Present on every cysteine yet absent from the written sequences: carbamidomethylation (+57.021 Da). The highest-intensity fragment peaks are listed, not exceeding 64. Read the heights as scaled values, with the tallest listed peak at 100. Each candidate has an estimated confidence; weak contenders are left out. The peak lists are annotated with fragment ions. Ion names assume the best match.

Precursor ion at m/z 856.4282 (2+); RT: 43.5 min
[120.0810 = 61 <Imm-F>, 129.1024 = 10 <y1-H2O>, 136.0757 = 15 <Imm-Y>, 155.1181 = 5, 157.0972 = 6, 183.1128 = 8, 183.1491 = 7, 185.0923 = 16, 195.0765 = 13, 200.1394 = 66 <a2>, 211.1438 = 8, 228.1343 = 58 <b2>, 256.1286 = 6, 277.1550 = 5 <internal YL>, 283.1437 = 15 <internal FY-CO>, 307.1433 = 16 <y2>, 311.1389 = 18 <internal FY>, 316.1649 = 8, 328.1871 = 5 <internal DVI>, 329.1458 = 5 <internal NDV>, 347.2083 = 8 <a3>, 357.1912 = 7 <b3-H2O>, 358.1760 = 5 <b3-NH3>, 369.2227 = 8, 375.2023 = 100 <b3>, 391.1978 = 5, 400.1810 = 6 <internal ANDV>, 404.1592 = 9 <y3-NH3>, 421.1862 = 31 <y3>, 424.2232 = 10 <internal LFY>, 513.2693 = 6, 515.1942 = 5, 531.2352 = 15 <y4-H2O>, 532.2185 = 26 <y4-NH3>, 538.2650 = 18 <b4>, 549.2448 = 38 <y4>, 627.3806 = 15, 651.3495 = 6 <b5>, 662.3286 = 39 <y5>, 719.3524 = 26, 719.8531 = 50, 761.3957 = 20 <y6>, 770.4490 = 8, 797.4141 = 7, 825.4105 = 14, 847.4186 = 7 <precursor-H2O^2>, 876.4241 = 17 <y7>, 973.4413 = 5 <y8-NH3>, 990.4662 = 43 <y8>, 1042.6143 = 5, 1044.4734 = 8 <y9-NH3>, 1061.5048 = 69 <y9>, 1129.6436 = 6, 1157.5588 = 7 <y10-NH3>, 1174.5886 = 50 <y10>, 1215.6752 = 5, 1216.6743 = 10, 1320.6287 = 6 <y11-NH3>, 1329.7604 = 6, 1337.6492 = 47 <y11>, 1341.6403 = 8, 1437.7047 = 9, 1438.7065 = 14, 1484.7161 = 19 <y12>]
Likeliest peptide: NLFYLANDVIQNCK
Posterior probability: 0.99
Modifications: only the fixed ones
Precursor mass error: +1.1 ppm
Intensity explained: 76%
Source protein: Regulation of nuclear pre-mRNA domain-containing protein 2 (RPRD2, Q5VT52)
Residues: 76-89
Taxon: Homo sapiens
Order not fixed by the main ion series: N1-L2, C13-K14

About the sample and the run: Source organism: Homo sapiens. Sample conditions: run type: fraction series; strain: Hep3B; material: cells; health: hepatocellular carcinoma; method: Q Exactive, data-dependent LC-MS/MS; fraction: fraction 16. The fragments were produced by HCD.